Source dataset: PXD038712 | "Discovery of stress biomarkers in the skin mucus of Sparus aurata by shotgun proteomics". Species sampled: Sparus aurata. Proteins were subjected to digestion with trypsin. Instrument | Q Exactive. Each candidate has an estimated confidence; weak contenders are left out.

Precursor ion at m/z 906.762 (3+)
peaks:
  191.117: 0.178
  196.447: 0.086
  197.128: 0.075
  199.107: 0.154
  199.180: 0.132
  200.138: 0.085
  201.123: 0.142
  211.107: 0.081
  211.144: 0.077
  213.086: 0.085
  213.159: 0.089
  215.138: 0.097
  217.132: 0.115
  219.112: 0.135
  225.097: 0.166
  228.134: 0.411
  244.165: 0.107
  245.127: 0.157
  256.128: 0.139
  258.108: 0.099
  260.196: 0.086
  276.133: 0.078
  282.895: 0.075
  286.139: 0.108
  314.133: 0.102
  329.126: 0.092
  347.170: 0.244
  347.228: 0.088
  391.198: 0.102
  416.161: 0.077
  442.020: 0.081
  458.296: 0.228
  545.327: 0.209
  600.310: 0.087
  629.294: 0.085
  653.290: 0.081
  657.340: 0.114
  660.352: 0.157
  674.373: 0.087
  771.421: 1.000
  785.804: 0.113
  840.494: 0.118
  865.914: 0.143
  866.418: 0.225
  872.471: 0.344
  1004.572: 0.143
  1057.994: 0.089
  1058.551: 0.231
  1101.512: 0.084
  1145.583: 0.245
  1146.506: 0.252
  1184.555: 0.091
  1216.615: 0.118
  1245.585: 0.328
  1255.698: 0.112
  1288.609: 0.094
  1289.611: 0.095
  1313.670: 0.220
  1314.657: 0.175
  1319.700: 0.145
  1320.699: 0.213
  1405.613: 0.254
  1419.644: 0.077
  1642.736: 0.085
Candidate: AFQFVETHGEVC[Carbamidomethyl]PASWTPESPTIK (very high, 99%)
Modifications: carbamidomethylation on C12 | Elemental formula: C123H180N30O38S | Monoisotopic mass: 2717.2796 Da | Matched intensity: 54% | Backbone bonds with an ion: 14 of 23 | Species: Sparus aurata | Measured neutral mass: 2717.264 Da | Residues whose order the peaks leave open: A1-F2, F4-E10, P21-T22, I23-K24
Marked peaks:
  260.196 y2
  458.296 y4
  545.327 y5
  674.373 y6
  771.421 y7
  872.471 y8
  1058.551 y9
  1145.583 y10
  1216.615 y11
  1313.670 y12
  657.340 y12++
  219.112 b2
  347.170 b3
  1146.506 b10
  1245.585 b11
  1405.613 b12
  1642.736 b15-H2O
  191.117 a2
  197.128 internal TI-H2O
  199.107 internal TP
  215.138 internal TI
  256.128 internal PAS
  276.133 internal FQ
  286.139 internal GEV
  314.133 internal PES
  329.126 internal C[Carbamidomethyl]PA
  416.161 internal C[Carbamidomethyl]PAS